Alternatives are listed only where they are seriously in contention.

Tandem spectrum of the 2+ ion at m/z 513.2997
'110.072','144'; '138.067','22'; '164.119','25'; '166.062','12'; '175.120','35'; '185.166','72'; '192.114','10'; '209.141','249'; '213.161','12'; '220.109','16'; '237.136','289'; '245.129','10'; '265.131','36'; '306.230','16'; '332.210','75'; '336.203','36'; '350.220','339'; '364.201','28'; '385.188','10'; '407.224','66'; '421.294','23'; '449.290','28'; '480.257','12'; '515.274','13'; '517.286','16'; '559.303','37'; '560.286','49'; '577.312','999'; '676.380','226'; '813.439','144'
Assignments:
ion	m/z
y1 +R	175.120
y4 +FGT	480.257
y5 +P	577.312
y6 +V	676.380
y7 +H	813.439
y7++	407.224
b2 +IV	213.161
b3 +H	350.220
b4 +V	449.290
y5-H2O	559.303
y5-NH3	560.286
b3-H2O	332.210
a2	185.166
a4	421.294
int. VH-CO	209.141
int. VH	237.136
int. PF	245.129
int. VHV	336.203
imm H	110.072
Assignment: IVHVPFGTR - very high
Modifications: none
Calculated mass: 1024.5818 Da
Precursor error: +3.0 ppm
Share of listed intensity explained: 93%
Protein: Biotin--protein ligase (HLCS, P50747)
Protein positions: 316-324
Order not fixed by the main ion series: I1-V2, F6-T8

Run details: Organism of origin: Homo sapiens. Note that fragmentation was by HCD.